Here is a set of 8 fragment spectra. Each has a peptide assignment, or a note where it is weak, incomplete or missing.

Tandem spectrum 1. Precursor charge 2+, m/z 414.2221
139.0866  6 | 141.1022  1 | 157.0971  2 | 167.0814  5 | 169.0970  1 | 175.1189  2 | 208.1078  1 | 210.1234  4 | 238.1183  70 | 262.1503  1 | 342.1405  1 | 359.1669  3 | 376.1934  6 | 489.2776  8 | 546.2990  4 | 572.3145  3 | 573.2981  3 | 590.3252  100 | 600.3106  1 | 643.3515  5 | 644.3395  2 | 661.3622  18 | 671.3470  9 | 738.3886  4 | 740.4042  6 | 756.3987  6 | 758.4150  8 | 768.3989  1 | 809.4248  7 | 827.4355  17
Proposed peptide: QVE[Dehydrated]NISR [0.35]; else QVE[Dehydrated]INSR [0.05]
The order of two neighbouring residues is in doubt.
Neutral mass: 826.430 Da
Fragment assignments for the leading candidate:
139.0866  6 = ? | 141.1022  1 = ? | 157.0971  2 = ? | 167.0814  5 = ? | 169.0970  1 = ? | 175.1189  2 = y1 | 208.1078  1 = ? | 210.1234  4 = b2-H2O | 238.1183  70 = ? | 262.1503  1 = y2 | 342.1405  1 = ? | 359.1669  3 = ? | 376.1934  6 = ? | 489.2776  8 = y4 | 546.2990  4 = ? | 572.3145  3 = ? | 573.2981  3 = ? | 590.3252  100 = ? | 600.3106  1 = y5 | 643.3515  5 = ? | 644.3395  2 = ? | 661.3622  18 = ? | 671.3470  9 = ? | 738.3886  4 = ? | 740.4042  6 = ? | 756.3987  6 = ? | 758.4150  8 = ? | 768.3989  1 = ? | 809.4248  7 = ? | 827.4355  17 = precursor

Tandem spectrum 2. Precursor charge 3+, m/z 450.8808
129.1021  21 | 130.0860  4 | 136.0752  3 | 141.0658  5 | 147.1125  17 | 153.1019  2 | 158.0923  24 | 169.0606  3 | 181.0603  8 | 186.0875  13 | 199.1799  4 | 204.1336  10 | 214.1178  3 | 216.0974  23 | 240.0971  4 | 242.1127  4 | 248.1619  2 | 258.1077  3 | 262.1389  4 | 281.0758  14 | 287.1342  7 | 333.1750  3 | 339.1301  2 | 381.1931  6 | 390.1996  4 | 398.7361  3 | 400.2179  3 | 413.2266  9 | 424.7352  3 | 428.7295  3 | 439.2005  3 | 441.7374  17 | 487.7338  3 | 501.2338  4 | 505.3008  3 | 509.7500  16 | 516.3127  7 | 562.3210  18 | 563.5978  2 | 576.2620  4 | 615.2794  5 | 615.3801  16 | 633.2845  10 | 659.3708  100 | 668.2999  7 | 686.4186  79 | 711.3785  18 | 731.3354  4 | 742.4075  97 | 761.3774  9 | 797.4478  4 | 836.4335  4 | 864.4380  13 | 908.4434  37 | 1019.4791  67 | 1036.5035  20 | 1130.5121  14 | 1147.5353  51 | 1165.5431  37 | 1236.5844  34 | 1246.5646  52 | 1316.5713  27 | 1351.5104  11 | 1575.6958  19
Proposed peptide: NAEQFK[Carbamidomethyl]DQADK [0.35]; else NAEQFKD[Carbamidomethyl]QADK [0.25]
Same sequence; the site is what is uncertain.
Neutral mass: 1349.621 Da
Fragment assignments for the leading candidate:
129.1021  21 = y1-H2O | 130.0860  4 = y1-NH3 | 136.0752  3 = ? | 141.0658  5 = ? | 147.1125  17 = y1 | 153.1019  2 = ? | 158.0923  24 = a2 | 169.0606  3 = b2-NH3 | 181.0603  8 = ? | 186.0875  13 = b2 | 199.1799  4 = ? | 204.1336  10 = ? | 214.1178  3 = ? | 216.0974  23 = ? | 240.0971  4 = ? | 242.1127  4 = ? | 248.1619  2 = ? | 258.1077  3 = ? | 262.1389  4 = y2 | 281.0758  14 = ? | 287.1342  7 = a3 | 333.1750  3 = y3 | 339.1301  2 = ? | 381.1931  6 = y6 2+ | 390.1996  4 = ? | 398.7361  3 = ? | 400.2179  3 = ? | 413.2266  9 = ? | 424.7352  3 = ? | 428.7295  3 = ? | 439.2005  3 = ? | 441.7374  17 = ? | 487.7338  3 = ? | 501.2338  4 = ? | 505.3008  3 = ? | 509.7500  16 = y8-H2O 2+ | 516.3127  7 = ? | 562.3210  18 = ? | 563.5978  2 = ? | 576.2620  4 = y5 | 615.2794  5 = ? | 615.3801  16 = ? | 633.2845  10 = ? | 659.3708  100 = ? | 668.2999  7 = ? | 686.4186  79 = ? | 711.3785  18 = ? | 731.3354  4 = ? | 742.4075  97 = ? | 761.3774  9 = y6 | 797.4478  4 = ? | 836.4335  4 = ? | 864.4380  13 = ? | 908.4434  37 = y7 | 1019.4791  67 = y8-NH3 | 1036.5035  20 = y8 | 1130.5121  14 = ? | 1147.5353  51 = y9-H2O | 1165.5431  37 = y9 | 1236.5844  34 = y10 | 1246.5646  52 = ? | 1316.5713  27 = ? | 1351.5104  11 = ? | 1575.6958  19 = ?

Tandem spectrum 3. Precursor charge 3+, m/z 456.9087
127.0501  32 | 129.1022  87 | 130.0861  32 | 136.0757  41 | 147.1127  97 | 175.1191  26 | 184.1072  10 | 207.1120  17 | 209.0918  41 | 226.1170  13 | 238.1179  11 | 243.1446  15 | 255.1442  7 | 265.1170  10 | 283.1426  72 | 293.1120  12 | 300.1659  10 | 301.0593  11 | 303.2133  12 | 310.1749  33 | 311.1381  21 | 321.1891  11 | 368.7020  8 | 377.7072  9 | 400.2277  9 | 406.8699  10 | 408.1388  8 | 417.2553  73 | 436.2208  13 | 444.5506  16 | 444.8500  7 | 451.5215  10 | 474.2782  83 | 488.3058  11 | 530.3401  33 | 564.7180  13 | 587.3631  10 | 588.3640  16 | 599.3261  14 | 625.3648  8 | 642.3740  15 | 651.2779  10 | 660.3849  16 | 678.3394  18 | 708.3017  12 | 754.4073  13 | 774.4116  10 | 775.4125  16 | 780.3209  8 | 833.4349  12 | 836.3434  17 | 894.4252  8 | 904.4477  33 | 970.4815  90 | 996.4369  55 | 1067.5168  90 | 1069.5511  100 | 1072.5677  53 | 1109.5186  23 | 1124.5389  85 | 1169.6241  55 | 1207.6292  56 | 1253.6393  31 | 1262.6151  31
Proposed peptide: [Carbamidomethyl]-NKVSEEHDILK [0.85]
Modifications: carbamidomethylation on the N-terminus
Error: -0.2 ppm
Matched intensity: 34%
Bonds covered: 9 of 10
Protein: Hematopoietic lineage cell-specific protein (Hcls1, P49710)
Residues: 59-69
Species: Mus musculus
Neutral mass: 1367.704 Da
Fragment assignments:
127.0501  32 = ? | 129.1022  87 = y1-H2O | 130.0861  32 = y1-NH3 | 136.0757  41 = ? | 147.1127  97 = y1 | 175.1191  26 = ? | 184.1072  10 = ? | 207.1120  17 = ? | 209.0918  41 = ? | 226.1170  13 = ? | 238.1179  11 = ? | 243.1446  15 = ? | 255.1442  7 = ? | 265.1170  10 = ? | 283.1426  72 = b2-NH3 | 293.1120  12 = ? | 300.1659  10 = b2 | 301.0593  11 = ? | 303.2133  12 = ? | 310.1749  33 = ? | 311.1381  21 = ? | 321.1891  11 = ? | 368.7020  8 = y6-H2O 2+ | 377.7072  9 = y6 2+ | 400.2277  9 = ? | 406.8699  10 = ? | 408.1388  8 = ? | 417.2553  73 = ? | 436.2208  13 = ? | 444.5506  16 = ? | 444.8500  7 = ? | 451.5215  10 = ? | 474.2782  83 = ? | 488.3058  11 = y4 | 530.3401  33 = ? | 564.7180  13 = ? | 587.3631  10 = ? | 588.3640  16 = ? | 599.3261  14 = y10 2+ | 625.3648  8 = y5 | 642.3740  15 = ? | 651.2779  10 = ? | 660.3849  16 = ? | 678.3394  18 = ? | 708.3017  12 = ? | 754.4073  13 = y6 | 774.4116  10 = ? | 775.4125  16 = ? | 780.3209  8 = ? | 833.4349  12 = ? | 836.3434  17 = ? | 894.4252  8 = ? | 904.4477  33 = ? | 970.4815  90 = y8 | 996.4369  55 = b8 | 1067.5168  90 = ? | 1069.5511  100 = y9 | 1072.5677  53 = ? | 1109.5186  23 = b9 | 1124.5389  85 = ? | 1169.6241  55 = ? | 1207.6292  56 = ? | 1253.6393  31 = ? | 1262.6151  31 = ?

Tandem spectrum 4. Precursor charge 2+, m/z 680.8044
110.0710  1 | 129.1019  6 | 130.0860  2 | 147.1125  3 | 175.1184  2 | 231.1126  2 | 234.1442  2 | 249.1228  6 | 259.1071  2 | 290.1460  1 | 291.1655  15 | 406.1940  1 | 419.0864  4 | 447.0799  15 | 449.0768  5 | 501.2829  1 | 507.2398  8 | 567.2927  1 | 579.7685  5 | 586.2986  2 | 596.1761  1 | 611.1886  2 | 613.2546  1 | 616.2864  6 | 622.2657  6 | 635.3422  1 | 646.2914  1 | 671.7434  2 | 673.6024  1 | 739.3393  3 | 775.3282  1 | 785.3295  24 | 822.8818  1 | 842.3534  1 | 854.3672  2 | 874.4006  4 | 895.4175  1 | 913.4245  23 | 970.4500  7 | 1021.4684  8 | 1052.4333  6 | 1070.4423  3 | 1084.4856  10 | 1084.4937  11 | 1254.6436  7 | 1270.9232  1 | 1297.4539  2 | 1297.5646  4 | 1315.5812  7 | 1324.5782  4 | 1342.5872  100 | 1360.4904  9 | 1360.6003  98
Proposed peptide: EFNK[Carbamidomethyl]YDTDGSK [0.55]
Neutral mass: 1359.594 Da
Fragment assignments:
110.0710  1 = ? | 129.1019  6 = y1-H2O | 130.0860  2 = y1-NH3 | 147.1125  3 = y1 | 175.1184  2 = ? | 231.1126  2 = ? | 234.1442  2 = y2 | 249.1228  6 = a2 | 259.1071  2 = b2-H2O | 290.1460  1 = ? | 291.1655  15 = y3 | 406.1940  1 = y4 | 419.0864  4 = ? | 447.0799  15 = ? | 449.0768  5 = ? | 501.2829  1 = ? | 507.2398  8 = y5 | 567.2927  1 = ? | 579.7685  5 = ? | 586.2986  2 = ? | 596.1761  1 = ? | 611.1886  2 = ? | 613.2546  1 = ? | 616.2864  6 = y10 2+ | 622.2657  6 = y6 | 635.3422  1 = ? | 646.2914  1 = ? | 671.7434  2 = ? | 673.6024  1 = ? | 739.3393  3 = b5 | 775.3282  1 = ? | 785.3295  24 = y7 | 822.8818  1 = ? | 842.3534  1 = ? | 854.3672  2 = b6 | 874.4006  4 = ? | 895.4175  1 = ? | 913.4245  23 = ? | 970.4500  7 = y8 | 1021.4684  8 = ? | 1052.4333  6 = b8-H2O | 1070.4423  3 = b8 | 1084.4856  10 = ? | 1084.4937  11 = y9 | 1254.6436  7 = ? | 1270.9232  1 = ? | 1297.4539  2 = ? | 1297.5646  4 = ? | 1315.5812  7 = ? | 1324.5782  4 = ? | 1342.5872  100 = ? | 1360.4904  9 = ? | 1360.6003  98 = precursor

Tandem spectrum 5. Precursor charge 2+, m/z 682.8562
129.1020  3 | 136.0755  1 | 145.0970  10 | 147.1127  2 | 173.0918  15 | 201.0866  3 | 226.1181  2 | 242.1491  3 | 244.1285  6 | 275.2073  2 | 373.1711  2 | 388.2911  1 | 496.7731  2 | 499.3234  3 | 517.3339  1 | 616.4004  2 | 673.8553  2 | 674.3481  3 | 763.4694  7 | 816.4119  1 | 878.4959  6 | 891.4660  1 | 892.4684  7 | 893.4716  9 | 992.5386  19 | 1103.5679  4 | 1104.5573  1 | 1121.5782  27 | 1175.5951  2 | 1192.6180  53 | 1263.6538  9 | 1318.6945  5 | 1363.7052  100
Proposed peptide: TAAENDFVT[Formyl]LKK [0.90]
Modifications: formylation on T9
Error: -0.4 ppm
Matched intensity: 60%
Bonds covered: 11 of 11
Protein: Keratin, type II cytoskeletal 2 epidermal (KRT2, P35908)
Residues: 276-287
Species: Homo sapiens
Neutral mass: 1363.698 Da
Fragment assignments:
129.1020  3 = y1-H2O | 136.0755  1 = ? | 145.0970  10 = a2 | 147.1127  2 = y1 | 173.0918  15 = b2 | 201.0866  3 = int. AE | 226.1181  2 = b3-H2O | 242.1491  3 = ? | 244.1285  6 = b3 | 275.2073  2 = y2 | 373.1711  2 = b4 | 388.2911  1 = y3 | 496.7731  2 = y8 2+ | 499.3234  3 = y4-H2O | 517.3339  1 = y4 | 616.4004  2 = y5 | 673.8553  2 = precursor-H2O 2+ | 674.3481  3 = precursor-NH3 2+ | 763.4694  7 = y6 | 816.4119  1 = ? | 878.4959  6 = y7 | 891.4660  1 = ? | 892.4684  7 = ? | 893.4716  9 = ? | 992.5386  19 = y8 | 1103.5679  4 = y9-H2O | 1104.5573  1 = y9-NH3 | 1121.5782  27 = y9 | 1175.5951  2 = y10-NH3 | 1192.6180  53 = y10 | 1263.6538  9 = y11 | 1318.6945  5 = ? | 1363.7052  100 = ?

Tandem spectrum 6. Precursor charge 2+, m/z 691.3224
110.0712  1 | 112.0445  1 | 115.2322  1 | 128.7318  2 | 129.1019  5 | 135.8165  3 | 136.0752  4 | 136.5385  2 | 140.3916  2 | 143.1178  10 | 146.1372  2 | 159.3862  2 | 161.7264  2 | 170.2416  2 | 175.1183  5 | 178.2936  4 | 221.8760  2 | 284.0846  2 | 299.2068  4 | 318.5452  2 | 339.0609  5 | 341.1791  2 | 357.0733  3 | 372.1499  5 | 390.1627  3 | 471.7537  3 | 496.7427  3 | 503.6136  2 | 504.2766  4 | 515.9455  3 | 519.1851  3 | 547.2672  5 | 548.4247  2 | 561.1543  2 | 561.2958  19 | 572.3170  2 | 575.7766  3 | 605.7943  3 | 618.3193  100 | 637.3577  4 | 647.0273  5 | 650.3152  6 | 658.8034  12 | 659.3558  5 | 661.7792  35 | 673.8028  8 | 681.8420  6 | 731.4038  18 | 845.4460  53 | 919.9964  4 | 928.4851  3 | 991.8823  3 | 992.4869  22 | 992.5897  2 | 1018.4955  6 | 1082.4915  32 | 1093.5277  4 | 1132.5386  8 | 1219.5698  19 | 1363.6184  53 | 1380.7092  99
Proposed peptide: SGSGTM[Oxidation]NLGGSLT[Formyl]R [0.45]; else SGSGTM[Oxidation]NLGGS[Formyl]LTR [0.45]
Same sequence; the site is what is uncertain.
Protein: F-actin-capping protein subunit beta (Capzb, P47757)
Residues: 182-195
Species: Mus musculus
Neutral mass: 1380.630 Da
Fragment assignments for the leading candidate:
110.0712  1 = ? | 112.0445  1 = ? | 115.2322  1 = ? | 128.7318  2 = ? | 129.1019  5 = ? | 135.8165  3 = ? | 136.0752  4 = ? | 136.5385  2 = ? | 140.3916  2 = ? | 143.1178  10 = ? | 146.1372  2 = ? | 159.3862  2 = ? | 161.7264  2 = ? | 170.2416  2 = ? | 175.1183  5 = y1 | 178.2936  4 = ? | 221.8760  2 = ? | 284.0846  2 = ? | 299.2068  4 = ? | 318.5452  2 = ? | 339.0609  5 = ? | 341.1791  2 = ? | 357.0733  3 = ? | 372.1499  5 = b5-H2O | 390.1627  3 = b5 | 471.7537  3 = ? | 496.7427  3 = y9 2+ | 503.6136  2 = ? | 504.2766  4 = y4 | 515.9455  3 = ? | 519.1851  3 = b6-H2O | 547.2672  5 = y10 2+ | 548.4247  2 = ? | 561.1543  2 = ? | 561.2958  19 = y5 | 572.3170  2 = ? | 575.7766  3 = y11 2+ | 605.7943  3 = ? | 618.3193  100 = y6 | 637.3577  4 = ? | 647.0273  5 = ? | 650.3152  6 = ? | 658.8034  12 = ? | 659.3558  5 = ? | 661.7792  35 = ? | 673.8028  8 = ? | 681.8420  6 = ? | 731.4038  18 = y7 | 845.4460  53 = y8 | 919.9964  4 = ? | 928.4851  3 = y9-CH4SO | 991.8823  3 = ? | 992.4869  22 = y9 | 992.5897  2 = ? | 1018.4955  6 = ? | 1082.4915  32 = ? | 1093.5277  4 = y10 | 1132.5386  8 = y11-H2O | 1219.5698  19 = y12-H2O | 1363.6184  53 = ? | 1380.7092  99 = ?

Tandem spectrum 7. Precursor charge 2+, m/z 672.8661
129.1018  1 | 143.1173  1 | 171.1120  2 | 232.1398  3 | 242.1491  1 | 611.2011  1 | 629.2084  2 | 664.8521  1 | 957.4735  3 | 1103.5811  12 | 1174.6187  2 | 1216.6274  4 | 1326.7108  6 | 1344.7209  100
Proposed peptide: GLAPQNKPELQK with a sodium ion in place of a proton (+21.982 Da); the site is not settled [0.40]
Neutral mass: 1343.718 Da
Fragment assignments:
129.1018  1 = y1-H2O | 143.1173  1 = a2 | 171.1120  2 = b2 | 232.1398  3 = ? | 242.1491  1 = b3 | 611.2011  1 = ? | 629.2084  2 = ? | 664.8521  1 = ? | 957.4735  3 = b9 | 1103.5811  12 = y9 | 1174.6187  2 = y10 | 1216.6274  4 = ? | 1326.7108  6 = ? | 1344.7209  100 = precursor

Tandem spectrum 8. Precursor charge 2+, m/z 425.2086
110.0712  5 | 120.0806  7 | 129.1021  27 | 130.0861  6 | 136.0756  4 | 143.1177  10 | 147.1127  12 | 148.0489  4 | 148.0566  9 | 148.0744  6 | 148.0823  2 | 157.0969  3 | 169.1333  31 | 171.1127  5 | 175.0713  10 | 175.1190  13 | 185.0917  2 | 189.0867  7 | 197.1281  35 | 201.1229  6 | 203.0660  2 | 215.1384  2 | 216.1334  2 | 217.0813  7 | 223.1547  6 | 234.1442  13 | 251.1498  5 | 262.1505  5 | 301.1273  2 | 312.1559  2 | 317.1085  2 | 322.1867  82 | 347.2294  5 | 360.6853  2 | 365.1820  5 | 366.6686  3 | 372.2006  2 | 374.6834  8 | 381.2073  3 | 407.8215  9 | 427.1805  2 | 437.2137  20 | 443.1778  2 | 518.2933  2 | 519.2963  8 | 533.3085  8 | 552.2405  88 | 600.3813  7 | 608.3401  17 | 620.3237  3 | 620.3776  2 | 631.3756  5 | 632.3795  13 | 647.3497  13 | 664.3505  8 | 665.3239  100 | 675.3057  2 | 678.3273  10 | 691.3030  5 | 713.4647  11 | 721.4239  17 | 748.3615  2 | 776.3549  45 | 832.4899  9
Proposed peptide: DSNWISK [0.80]
Neutral mass: 848.403 Da
Fragment assignments:
110.0712  5 = ? | 120.0806  7 = ? | 129.1021  27 = y1-H2O | 130.0861  6 = y1-NH3 | 136.0756  4 = ? | 143.1177  10 = ? | 147.1127  12 = y1 | 148.0489  4 = ? | 148.0566  9 = ? | 148.0744  6 = ? | 148.0823  2 = ? | 157.0969  3 = ? | 169.1333  31 = ? | 171.1127  5 = ? | 175.0713  10 = a2 | 175.1190  13 = ? | 185.0917  2 = ? | 189.0867  7 = ? | 197.1281  35 = ? | 201.1229  6 = ? | 203.0660  2 = b2 | 215.1384  2 = ? | 216.1334  2 = y2-H2O | 217.0813  7 = ? | 223.1547  6 = ? | 234.1442  13 = y2 | 251.1498  5 = ? | 262.1505  5 = ? | 301.1273  2 = ? | 312.1559  2 = ? | 317.1085  2 = b3 | 322.1867  82 = ? | 347.2294  5 = y3 | 360.6853  2 = ? | 365.1820  5 = ? | 366.6686  3 = ? | 372.2006  2 = ? | 374.6834  8 = ? | 381.2073  3 = ? | 407.8215  9 = ? | 427.1805  2 = ? | 437.2137  20 = ? | 443.1778  2 = ? | 518.2933  2 = ? | 519.2963  8 = ? | 533.3085  8 = y4 | 552.2405  88 = ? | 600.3813  7 = ? | 608.3401  17 = ? | 620.3237  3 = ? | 620.3776  2 = ? | 631.3756  5 = ? | 632.3795  13 = ? | 647.3497  13 = y5 | 664.3505  8 = ? | 665.3239  100 = ? | 675.3057  2 = ? | 678.3273  10 = ? | 691.3030  5 = ? | 713.4647  11 = ? | 721.4239  17 = ? | 748.3615  2 = ? | 776.3549  45 = ? | 832.4899  9 = ?

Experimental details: The sample comes from Mus musculus. The study identifies proteins interacting with the coinhibitory receptor PD-1 in primary mouse CD4+ effector T cells by affinity purification of endogenously Twin-Strep-tagged PD-1 followed by mass spectrometry. Cells from PD-1-OST knock-in mice and from wild-type control mice were left unstimulated or treated with pervanadate for 2, 5 or 15 min, in three independent biological replicates. Digested with trypsin. MS instrument: Orbitrap Fusion Lumos. Note that fragments of known charge are reported as if singly charged.